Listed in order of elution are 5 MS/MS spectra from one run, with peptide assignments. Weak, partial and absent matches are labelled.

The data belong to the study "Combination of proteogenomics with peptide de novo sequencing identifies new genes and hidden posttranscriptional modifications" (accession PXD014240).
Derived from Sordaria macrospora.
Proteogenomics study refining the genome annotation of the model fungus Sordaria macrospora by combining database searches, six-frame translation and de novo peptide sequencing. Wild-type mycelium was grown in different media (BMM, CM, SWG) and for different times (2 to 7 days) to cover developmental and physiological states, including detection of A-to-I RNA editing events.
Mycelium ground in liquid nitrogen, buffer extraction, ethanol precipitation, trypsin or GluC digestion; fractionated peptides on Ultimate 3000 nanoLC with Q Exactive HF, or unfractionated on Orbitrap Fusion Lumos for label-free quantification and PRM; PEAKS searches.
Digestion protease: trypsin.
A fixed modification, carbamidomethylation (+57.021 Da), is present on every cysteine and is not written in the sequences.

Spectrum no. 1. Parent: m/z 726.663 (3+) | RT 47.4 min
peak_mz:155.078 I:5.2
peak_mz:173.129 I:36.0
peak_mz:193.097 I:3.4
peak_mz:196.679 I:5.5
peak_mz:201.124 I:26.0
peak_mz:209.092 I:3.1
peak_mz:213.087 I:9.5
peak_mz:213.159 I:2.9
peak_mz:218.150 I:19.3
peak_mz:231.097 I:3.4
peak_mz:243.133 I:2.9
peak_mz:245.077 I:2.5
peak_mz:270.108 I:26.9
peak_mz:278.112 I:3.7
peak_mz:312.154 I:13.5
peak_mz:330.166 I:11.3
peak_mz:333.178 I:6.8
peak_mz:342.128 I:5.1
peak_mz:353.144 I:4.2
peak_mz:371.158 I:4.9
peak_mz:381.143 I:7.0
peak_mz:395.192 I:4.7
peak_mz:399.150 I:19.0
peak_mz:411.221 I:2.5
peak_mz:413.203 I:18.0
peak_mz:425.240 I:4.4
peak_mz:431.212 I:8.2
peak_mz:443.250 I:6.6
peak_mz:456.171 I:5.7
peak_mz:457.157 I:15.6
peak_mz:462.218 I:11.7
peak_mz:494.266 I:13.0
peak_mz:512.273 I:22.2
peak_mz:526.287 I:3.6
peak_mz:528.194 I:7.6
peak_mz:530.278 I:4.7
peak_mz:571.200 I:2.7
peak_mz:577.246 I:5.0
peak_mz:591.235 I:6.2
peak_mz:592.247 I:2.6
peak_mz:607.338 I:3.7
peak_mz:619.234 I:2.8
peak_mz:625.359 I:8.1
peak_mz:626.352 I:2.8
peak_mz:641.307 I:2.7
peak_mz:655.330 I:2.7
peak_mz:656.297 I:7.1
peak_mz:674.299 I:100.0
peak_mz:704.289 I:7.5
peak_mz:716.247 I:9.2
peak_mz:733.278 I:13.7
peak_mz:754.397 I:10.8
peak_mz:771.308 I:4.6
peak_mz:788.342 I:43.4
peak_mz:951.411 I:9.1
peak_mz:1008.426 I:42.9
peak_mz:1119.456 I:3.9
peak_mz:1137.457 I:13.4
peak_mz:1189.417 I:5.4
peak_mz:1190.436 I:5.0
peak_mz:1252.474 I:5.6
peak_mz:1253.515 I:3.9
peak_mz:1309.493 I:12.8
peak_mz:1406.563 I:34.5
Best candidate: TVETVLEPGDEGYNPDEDAK
Conf.: very high
Formula: C92H140N22O39
Theoretical neutral mass: 2176.9648 Da
Explained intensity: 80%
Protein match: FAD-binding domain-containing protein (SMACR_07304, A0A8S8ZJW4)
Species: Sordaria macrospora
Matched peaks: a2 at 173.129, b2 at 201.124, PD internal at 213.087, VL internal at 213.159, y2 at 218.150, ET internal at 231.097, LE internal at 243.133, DE internal at 245.077, PGD internal at 270.108, YN internal at 278.112, b3-H2O at 312.154, b3 at 330.166, y3 at 333.178, PDE internal at 342.128, EPGD internal at 399.150, b4-H2O at 413.203, b4 at 431.212, ETVL internal at 443.250, NPDE internal at 456.171, PDED internal at 457.157, y4 at 462.218, b5-H2O at 512.273, PDEDA internal at 528.194, b5 at 530.278, y5 at 577.246, PGDEGY internal at 619.234, b6-H2O at 625.359, y6-H2O at 656.297, y6 at 674.299, b7-H2O at 754.397, y7-NH3 at 771.308, y7 at 788.342, y8 at 951.411, y9 at 1008.426, y10-H2O at 1119.456, y10 at 1137.457, y13 at 1406.563

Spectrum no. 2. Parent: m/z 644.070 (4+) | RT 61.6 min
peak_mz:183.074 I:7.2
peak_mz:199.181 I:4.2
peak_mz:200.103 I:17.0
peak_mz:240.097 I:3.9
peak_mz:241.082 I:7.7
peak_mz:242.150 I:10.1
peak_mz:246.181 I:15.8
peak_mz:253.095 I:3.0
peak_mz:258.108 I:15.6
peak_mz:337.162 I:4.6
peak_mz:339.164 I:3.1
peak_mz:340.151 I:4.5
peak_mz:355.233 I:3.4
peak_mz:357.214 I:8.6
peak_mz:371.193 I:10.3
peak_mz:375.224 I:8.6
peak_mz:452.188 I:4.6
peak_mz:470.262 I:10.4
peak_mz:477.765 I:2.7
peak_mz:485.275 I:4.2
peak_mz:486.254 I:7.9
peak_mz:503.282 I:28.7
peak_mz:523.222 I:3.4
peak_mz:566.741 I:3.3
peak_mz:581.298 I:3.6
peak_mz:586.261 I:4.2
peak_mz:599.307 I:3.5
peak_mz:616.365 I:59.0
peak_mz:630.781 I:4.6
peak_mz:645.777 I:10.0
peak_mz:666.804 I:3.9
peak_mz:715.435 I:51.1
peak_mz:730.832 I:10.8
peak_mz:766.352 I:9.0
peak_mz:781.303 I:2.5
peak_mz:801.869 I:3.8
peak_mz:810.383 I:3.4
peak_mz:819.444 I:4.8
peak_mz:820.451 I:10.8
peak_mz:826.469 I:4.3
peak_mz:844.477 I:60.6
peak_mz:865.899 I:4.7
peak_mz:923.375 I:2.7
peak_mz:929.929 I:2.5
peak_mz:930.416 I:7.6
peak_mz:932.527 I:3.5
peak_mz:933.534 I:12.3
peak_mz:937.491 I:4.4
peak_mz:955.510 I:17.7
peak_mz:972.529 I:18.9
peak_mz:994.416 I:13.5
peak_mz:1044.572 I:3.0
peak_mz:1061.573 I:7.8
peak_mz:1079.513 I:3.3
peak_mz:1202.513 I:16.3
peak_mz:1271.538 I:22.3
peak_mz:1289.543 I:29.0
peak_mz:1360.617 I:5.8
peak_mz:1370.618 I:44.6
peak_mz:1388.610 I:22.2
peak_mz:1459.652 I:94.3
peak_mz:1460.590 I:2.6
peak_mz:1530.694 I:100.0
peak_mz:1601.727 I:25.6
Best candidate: AQHDAEEAAAHASVAAAQEVLQEVK
Conf.: very high
Formula: C108H173N33O40
Theoretical neutral mass: 2572.2518 Da
Explained intensity: 84%
Protein match: GYF domain-containing protein (SMACR_07280, A0A8S8ZI36)
Species: Sordaria macrospora
Matched peaks: b2-NH3 at 183.074, b2 at 200.103, QE-H2O internal at 240.097, LQ internal at 242.150, y2 at 246.181, HD internal at 253.095, QE internal at 258.108, b3 at 337.162, y3-H2O at 357.214, LQE internal at 371.193, y3 at 375.224, b4 at 452.188, QEVL internal at 470.262, y8-H2O++ at 477.765, y4-H2O at 485.275, y4-NH3 at 486.254, y4 at 503.282, b5 at 523.222, y5 at 616.365, y6 at 715.435, b7 at 781.303, y7-H2O at 826.469, y7 at 844.477, b9 at 923.375, b19++ at 929.929, y8-NH3 at 955.510, y8 at 972.529, b10 at 994.416, b12 at 1202.513, b13-H2O at 1271.538, b13 at 1289.543, a14 at 1360.617, b14-H2O at 1370.618, b14 at 1388.610, b15 at 1459.652, b16 at 1530.694, b17 at 1601.727

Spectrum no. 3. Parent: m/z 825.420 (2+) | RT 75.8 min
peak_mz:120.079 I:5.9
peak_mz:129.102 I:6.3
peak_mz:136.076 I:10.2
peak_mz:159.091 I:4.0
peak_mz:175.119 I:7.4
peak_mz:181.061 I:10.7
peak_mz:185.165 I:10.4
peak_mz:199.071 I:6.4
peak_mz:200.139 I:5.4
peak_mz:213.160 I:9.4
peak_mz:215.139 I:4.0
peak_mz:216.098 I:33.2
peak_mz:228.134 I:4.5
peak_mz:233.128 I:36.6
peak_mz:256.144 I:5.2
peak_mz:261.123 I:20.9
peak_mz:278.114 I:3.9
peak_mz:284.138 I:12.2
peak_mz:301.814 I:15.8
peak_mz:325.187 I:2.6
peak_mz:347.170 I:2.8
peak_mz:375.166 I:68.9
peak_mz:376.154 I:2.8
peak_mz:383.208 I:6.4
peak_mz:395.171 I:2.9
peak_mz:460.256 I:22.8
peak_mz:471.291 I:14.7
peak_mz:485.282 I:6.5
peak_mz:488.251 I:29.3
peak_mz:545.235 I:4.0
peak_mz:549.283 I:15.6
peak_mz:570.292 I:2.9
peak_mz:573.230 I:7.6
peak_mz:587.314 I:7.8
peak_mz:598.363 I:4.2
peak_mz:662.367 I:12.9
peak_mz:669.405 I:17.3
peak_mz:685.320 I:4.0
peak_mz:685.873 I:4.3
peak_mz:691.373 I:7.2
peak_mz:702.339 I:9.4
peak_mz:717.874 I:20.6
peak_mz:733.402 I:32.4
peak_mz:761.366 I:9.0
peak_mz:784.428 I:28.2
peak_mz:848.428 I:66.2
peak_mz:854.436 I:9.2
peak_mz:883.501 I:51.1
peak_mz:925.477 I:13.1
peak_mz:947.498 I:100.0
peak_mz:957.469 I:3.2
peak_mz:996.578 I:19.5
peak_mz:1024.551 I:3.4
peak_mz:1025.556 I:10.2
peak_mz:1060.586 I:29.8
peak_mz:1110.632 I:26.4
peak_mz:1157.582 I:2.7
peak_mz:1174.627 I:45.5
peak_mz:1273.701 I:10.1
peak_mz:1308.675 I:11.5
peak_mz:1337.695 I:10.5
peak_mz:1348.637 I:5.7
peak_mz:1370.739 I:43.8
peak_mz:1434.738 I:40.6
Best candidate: SQPYNIVDAINM[Oxidation]LR
Conf.: very high
Formula: C71H116N20O23S
Theoretical neutral mass: 1648.8243 Da
Explained intensity: 78%
Protein match: MKT1 protein (SMACR_02537, A0A8S8ZSS4)
Species: Sordaria macrospora
Matched peaks: Imm-Y at 136.076, y1 at 175.119, IV-CO internal at 185.165, b2-NH3 at 199.071, NI-CO internal at 200.139, IV internal at 213.160, b2 at 216.098, NI internal at 228.134, PY-CO internal at 233.128, PY internal at 261.123, YN internal at 278.114, PYN internal at 375.166, y4-CH4SO at 485.282, PYNI internal at 488.251, y4 at 549.283, b5-NH3 at 573.230, y5-CH4SO at 598.363, y5 at 662.367, y6-CH4SO at 669.405, y12-CH4SO++ at 685.873, y12++ at 717.874, y6 at 733.402, y7-CH4SO at 784.428, y7 at 848.428, y8-CH4SO at 883.501, y8 at 947.498, y9-CH4SO at 996.578, y9 at 1060.586, y10-CH4SO at 1110.632, y10 at 1174.627, y11 at 1337.695, y12-CH4SO at 1370.739, y12 at 1434.738

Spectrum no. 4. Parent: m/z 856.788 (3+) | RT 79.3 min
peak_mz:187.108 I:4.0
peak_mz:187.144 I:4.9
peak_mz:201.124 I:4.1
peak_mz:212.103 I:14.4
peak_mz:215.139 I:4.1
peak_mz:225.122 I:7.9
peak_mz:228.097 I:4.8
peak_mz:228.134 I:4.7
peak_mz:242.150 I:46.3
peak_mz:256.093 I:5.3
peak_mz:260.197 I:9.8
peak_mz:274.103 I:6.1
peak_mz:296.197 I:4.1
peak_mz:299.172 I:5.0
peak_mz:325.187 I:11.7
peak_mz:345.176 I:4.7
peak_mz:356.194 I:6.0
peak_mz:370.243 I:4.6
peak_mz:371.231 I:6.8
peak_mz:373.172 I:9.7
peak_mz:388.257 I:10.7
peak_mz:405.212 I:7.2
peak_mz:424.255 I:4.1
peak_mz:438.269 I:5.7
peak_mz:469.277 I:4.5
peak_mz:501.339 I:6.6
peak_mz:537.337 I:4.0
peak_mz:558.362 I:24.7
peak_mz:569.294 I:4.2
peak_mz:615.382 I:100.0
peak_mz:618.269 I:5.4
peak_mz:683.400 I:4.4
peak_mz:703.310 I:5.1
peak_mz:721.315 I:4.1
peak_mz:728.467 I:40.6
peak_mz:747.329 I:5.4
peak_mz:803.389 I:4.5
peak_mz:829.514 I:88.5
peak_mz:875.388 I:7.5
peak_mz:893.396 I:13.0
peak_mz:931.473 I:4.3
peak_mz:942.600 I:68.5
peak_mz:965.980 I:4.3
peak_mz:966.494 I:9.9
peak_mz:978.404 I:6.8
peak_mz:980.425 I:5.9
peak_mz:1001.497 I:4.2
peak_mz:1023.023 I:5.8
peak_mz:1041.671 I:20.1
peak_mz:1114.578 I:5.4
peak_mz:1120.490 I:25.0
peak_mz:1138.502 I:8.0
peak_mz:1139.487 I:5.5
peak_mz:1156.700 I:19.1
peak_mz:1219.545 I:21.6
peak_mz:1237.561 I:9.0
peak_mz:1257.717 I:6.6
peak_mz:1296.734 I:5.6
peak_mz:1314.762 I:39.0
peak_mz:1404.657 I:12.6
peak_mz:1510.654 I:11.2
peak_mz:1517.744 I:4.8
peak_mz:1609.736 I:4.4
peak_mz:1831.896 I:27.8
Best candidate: TVPNILVGGISIGGSDDIAKLDEER
Conf.: low
Matched peaks: b2 at 201.124, y19++ at 965.980, y13 at 1404.657, y14 at 1517.744, y18 at 1831.896

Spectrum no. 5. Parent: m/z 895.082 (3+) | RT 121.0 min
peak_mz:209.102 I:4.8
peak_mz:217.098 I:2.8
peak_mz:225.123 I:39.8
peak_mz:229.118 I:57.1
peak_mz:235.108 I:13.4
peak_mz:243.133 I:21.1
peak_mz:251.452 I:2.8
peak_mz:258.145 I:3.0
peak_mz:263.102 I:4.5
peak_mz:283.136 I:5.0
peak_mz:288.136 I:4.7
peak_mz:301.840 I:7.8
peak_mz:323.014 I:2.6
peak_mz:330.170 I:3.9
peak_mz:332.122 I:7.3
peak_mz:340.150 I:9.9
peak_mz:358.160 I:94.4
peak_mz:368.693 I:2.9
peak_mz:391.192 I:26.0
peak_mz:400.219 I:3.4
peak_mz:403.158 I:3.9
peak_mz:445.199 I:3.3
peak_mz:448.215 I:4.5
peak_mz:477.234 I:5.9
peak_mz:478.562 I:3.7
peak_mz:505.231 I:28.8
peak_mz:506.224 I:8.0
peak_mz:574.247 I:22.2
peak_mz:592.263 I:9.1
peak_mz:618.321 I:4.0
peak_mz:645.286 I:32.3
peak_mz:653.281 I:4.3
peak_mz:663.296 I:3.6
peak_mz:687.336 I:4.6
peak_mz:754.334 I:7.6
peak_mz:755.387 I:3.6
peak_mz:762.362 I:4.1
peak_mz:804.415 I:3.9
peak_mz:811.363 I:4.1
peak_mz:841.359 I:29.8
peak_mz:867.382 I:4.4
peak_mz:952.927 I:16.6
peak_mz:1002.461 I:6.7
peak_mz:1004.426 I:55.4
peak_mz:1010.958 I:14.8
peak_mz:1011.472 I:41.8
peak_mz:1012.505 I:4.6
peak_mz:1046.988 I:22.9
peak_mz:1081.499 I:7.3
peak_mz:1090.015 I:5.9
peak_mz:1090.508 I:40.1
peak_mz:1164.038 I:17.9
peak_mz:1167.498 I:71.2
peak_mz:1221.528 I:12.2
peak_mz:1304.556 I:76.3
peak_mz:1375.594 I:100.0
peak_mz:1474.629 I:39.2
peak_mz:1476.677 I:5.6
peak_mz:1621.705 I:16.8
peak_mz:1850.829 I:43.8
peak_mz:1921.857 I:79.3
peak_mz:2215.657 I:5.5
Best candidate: [Acetyl]-SLDFSAVATQFVAHYYSTFDTDR
Conf.: very high
Formula: C122H171N29O40
Theoretical neutral mass: 2682.2238 Da
Explained intensity: 79%
Protein match: Nuclear transport factor 2 (SMACR_03394, A0A8S8ZU32)
Species: Sordaria macrospora
Matched peaks: AH internal at 209.102, FS-H2O internal at 217.098, b2-H2O at 225.123, LD internal at 229.118, FS internal at 235.108, b2 at 243.133, SAV internal at 258.145, DF internal at 263.102, a3 at 330.170, b3-H2O at 340.150, b3 at 358.160, y3 at 391.192, VATQ internal at 400.219, ATQF internal at 448.215, a4 at 477.234, b4 at 505.231, y4 at 506.224, b5-H2O at 574.247, b5 at 592.263, b6-H2O at 645.286, y5 at 653.281, b6 at 663.296, y6 at 754.334, b7 at 762.362, y13++ at 811.363, y7 at 841.359, y16-NH3++ at 952.927, y17-NH3++ at 1002.461, y8 at 1004.426, y17++ at 1010.958, y19-NH3++ at 1081.499, y19++ at 1090.015, y9 at 1167.498, y10 at 1304.556, y11 at 1375.594, y13 at 1621.705, y15 at 1850.829, y16 at 1921.857